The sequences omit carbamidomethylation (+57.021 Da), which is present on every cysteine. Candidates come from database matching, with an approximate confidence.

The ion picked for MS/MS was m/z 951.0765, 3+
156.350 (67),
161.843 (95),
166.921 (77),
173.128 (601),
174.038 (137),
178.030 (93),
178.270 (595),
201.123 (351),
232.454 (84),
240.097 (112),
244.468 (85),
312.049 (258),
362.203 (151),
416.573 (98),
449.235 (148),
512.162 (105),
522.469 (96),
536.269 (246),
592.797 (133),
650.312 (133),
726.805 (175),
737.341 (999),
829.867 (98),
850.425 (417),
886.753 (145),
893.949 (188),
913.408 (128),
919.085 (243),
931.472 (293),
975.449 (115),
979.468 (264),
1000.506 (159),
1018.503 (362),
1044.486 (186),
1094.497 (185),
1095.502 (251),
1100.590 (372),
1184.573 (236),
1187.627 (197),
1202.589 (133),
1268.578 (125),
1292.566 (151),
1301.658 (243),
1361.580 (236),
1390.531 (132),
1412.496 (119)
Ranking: {"SIASTLKDDSPSVCS(+79.97)EDEISNSSSQK": 0.99}
Modifications: phosphorylation on S15
Elemental formula: C110H184N31O53PS
Theoretical neutral mass: 2850.2114 Da
Precursor mass error: -1.3 ppm
Matched intensity: 57%
Fragment annotation:
- 737.341: y7
- 173.128: a2
- 850.425: y8
- 1018.503: b10
- 201.123: b2
- 931.472: b9
- 979.468: y9
- 1095.502: y10 M+1
- 536.269: y5
- 1301.658: b13
- 1184.573: b12-H2O
- 1094.497: y10
- 726.805: y13-H3PO4^2
- 1292.566: y12-H3PO4
- 362.203: y3
- 449.235: y4
- 592.797: b12-H2O^2
- 1202.589: b12
- 650.312: y6
- 1390.531: y12

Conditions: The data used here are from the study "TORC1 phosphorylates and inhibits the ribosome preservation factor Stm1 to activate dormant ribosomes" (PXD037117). Species listed for the study: Saccharomyces cerevisiae and Homo sapiens. MS instrument: Orbitrap Fusion Lumos.